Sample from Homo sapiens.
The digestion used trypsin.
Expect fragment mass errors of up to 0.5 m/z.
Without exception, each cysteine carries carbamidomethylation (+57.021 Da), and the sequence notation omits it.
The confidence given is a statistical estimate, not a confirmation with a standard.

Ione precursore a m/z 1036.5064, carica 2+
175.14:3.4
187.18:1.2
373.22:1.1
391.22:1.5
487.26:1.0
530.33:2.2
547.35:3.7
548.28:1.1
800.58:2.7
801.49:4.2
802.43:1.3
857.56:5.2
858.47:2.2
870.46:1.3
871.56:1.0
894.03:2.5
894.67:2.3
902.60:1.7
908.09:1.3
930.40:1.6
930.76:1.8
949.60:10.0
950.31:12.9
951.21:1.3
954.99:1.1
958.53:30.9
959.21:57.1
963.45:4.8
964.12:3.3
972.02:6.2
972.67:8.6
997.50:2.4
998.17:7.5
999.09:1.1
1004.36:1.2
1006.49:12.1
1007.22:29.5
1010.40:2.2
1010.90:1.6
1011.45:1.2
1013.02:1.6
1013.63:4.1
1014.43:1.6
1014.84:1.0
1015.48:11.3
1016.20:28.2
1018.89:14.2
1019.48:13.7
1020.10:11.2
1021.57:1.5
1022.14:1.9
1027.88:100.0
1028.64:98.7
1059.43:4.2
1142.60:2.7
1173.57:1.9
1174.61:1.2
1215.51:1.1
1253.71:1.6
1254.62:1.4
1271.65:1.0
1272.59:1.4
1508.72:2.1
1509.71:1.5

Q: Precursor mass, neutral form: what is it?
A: 2070.998 Da; that is (m/z − 1.00728) times 2.

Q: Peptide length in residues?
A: 18 residues.

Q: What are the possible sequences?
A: EQGSWGREERGPGVPFQR [firm, 99%]

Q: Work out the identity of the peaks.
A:
y1 175.14
y4 547.35
y4+i 548.28
y7 800.58
b7 801.49
b7+i 802.43
y8 857.56
y8+i 858.47
b17^2 949.60
y17^2 972.02
y9 1013.63
prec-H2O^2 1027.88
b9 1059.43
y10 1142.60
b11 1272.59
b14-NH3 1508.72
b14-NH3+i 1509.71

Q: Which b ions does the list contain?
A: b7, b9, b11 and b17.

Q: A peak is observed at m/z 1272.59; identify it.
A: Peak m/z 1272.59 -> b11: the first 11 residues (EQGSWGREERG), charge 1+.

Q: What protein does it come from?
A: Galectin-7 (LGALS7, P47929), residues 66 to 83.